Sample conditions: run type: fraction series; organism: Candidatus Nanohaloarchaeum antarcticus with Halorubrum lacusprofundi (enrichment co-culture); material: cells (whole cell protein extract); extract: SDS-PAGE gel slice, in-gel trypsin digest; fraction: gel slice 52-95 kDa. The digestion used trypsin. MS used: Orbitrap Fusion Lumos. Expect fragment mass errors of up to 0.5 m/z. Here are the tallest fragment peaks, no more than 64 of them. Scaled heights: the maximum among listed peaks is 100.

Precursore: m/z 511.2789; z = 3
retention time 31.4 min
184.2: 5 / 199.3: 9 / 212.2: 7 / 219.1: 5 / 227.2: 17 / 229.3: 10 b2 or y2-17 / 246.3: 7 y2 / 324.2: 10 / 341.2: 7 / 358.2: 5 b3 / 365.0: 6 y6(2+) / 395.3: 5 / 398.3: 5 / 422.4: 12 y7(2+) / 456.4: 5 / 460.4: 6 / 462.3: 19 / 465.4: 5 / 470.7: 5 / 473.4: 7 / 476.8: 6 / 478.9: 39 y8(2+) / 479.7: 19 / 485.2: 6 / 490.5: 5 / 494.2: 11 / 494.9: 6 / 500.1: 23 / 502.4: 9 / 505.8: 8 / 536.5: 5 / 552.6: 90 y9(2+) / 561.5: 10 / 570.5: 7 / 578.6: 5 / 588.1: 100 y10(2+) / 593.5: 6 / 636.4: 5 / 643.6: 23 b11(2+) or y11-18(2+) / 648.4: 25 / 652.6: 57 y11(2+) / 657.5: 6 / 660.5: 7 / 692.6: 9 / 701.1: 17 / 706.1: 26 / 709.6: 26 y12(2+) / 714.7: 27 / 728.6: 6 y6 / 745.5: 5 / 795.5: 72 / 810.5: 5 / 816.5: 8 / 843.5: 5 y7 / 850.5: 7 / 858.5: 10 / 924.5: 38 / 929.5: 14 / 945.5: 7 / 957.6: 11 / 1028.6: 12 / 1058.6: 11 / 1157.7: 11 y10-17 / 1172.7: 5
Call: NNEAFLDRVNIVK (very high)
Mods: none
Chemical formula: C67H110N20O21
Observed mass: 1530.815 Da
Order taken from the database: R8-I11, V12-K13